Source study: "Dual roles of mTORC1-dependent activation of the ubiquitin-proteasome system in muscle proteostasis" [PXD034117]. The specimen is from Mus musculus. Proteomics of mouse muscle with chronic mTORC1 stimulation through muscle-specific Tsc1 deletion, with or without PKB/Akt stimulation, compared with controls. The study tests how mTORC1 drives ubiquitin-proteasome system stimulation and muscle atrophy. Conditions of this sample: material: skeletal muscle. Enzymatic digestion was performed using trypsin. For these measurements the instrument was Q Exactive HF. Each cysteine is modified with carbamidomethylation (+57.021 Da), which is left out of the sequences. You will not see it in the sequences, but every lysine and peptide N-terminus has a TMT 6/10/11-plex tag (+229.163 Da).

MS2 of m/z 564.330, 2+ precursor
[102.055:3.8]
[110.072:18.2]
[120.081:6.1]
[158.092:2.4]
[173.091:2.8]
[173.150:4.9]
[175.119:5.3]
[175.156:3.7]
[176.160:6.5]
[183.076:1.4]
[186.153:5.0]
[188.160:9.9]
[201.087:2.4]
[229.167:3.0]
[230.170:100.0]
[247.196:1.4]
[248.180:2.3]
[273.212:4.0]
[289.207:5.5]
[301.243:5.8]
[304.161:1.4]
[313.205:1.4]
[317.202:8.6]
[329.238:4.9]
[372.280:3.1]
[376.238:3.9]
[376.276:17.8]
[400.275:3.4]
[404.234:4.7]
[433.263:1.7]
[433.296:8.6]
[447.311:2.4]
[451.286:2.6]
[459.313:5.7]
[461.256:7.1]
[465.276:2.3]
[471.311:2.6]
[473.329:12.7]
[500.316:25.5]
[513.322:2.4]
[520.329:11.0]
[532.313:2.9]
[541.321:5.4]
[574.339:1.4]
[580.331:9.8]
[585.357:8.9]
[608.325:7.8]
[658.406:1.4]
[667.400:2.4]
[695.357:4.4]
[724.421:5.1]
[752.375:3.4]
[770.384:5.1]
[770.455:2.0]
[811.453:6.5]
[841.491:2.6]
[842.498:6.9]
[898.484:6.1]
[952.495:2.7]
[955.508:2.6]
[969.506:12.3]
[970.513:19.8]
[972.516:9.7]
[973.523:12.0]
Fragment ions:
376.276,y(1)
433.296,y(2)
520.329,y(3)
667.400,y(4)
724.421,y(5)
811.453,y(6)
317.202,b(1)
404.234,b(2)
461.256,b(3)
608.325,b(4)
695.357,b(5)
752.375,b(6)
289.207,a(1)
376.238,a(2)
433.263,a(3)
580.331,a(4)
120.081,immonium F
230.170,intact tag
Putative peptide: SSGFSGK, 0.99
Modifications: only the fixed ones | Formula: C44[13C]8H84N10[15N]2O15 | Share of listed intensity explained: 46% | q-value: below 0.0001 | Protein match: Probable ATP-dependent RNA helicase DDX46 (Ddx46, Q569Z5) | Organism: Mus musculus | Precursor neutral mass: 1126.645 Da